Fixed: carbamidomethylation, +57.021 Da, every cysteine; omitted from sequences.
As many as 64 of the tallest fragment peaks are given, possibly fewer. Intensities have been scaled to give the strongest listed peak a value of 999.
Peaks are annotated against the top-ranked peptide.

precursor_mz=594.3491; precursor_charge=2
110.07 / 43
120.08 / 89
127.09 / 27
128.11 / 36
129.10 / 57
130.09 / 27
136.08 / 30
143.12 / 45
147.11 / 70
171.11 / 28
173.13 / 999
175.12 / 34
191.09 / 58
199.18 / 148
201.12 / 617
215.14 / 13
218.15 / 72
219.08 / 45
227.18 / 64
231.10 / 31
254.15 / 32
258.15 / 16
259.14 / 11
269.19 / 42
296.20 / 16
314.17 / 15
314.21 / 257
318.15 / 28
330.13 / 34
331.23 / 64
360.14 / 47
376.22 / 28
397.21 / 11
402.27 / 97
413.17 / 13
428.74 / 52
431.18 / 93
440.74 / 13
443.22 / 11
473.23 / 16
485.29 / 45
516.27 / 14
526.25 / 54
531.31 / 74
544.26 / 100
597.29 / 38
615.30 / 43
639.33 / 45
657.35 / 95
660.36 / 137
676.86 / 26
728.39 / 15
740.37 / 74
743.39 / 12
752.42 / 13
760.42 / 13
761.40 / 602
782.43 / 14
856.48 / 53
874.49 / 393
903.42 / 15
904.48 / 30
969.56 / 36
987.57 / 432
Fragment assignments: 173.13 [a2], 201.12 [b2], 761.40 [y7], 987.57 [y9], 874.49 [y8], 314.21 [b3], 199.18 [internal-IL-CO], 660.36 [y6], 402.27 [y4], 431.18 [internal-TEQ(+0.98)A], 531.31 [y5], 218.15 [y2], 147.11 [y1], 331.23 [y3], 227.18 [internal-IL], 129.10 [y1-H2O], 856.48 [y8-H2O], 428.74 [y8-H2O++], 360.14 [internal-TEQ(+0.98)], 485.29 [y9-H2O++], 969.56 [y9-H2O], 330.13 [internal-EQ(+0.98)A], 231.10 [internal-TE], 130.09 [y1-NH3], 473.23 [internal-LTEQ(+0.98)], 296.20 [b3-H2O], 314.17 [internal-Q(+0.98)AL], 215.14 [internal-LT], 743.39 [y7-H2O], 443.22 [internal-EQ(+0.98)AL]
Ranked matches:
1. SILLTEQ(+0.98)ALAK - almost certain, 99%
Mods: deamidation on Q7
Theoretical neutral mass: 1186.6809 Da
Matched intensity: 79%
Bond coverage: 9 of 10
From protein: Extracellular glycoprotein lacritin (LACRT, Q9GZZ8)
Position in protein: 91-101
Taxon: Homo sapiens
Measured neutral mass: 1186.684 Da
Residues whose order the peaks leave open: S1-I2

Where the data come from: The analysed material came from Homo sapiens. Conditions of this sample: material: stimulated saliva; extract: LysC and trypsin digest; method: nano-LC C18 reversed phase, Q Exactive HF, top12 DDA HCD. The enzyme used for digestion was trypsin. These are HCD spectra.